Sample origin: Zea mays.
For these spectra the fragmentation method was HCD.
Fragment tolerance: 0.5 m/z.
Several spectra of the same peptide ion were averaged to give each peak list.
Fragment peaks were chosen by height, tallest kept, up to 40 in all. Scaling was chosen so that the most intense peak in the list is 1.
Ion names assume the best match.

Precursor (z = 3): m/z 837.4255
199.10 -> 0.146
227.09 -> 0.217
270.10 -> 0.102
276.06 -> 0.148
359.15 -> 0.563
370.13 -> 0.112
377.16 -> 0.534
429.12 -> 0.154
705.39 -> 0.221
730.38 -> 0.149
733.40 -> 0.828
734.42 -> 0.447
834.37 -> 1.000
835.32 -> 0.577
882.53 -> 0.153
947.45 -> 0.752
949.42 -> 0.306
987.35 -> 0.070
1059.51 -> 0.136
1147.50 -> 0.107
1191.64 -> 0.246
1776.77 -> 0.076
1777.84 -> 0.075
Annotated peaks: 834.37 [y7] | 733.40 [b6] | 947.45 [y8] | 835.32 [y7+i] | 359.15 [y3-H2O] | 377.16 [y3] | 734.42 [b6+i] | 949.42 [y17-NH3^2 or y17-H2O^2] | 1191.64 [y21^2] | 705.39 [a6] | 882.53 [b16^2] | 730.38 [y6-NH3] | 276.06 [y2] | 1059.51 [y9-NH3] | 370.13 [b3] | 1147.50 [y10]
Candidates, best first:
* KQLLLHPESDDSAQ[Deamidated]LSQIETEK, moderate
* KQ[Deamidated]LLLHPESDDSAQLSQIETEK, very weak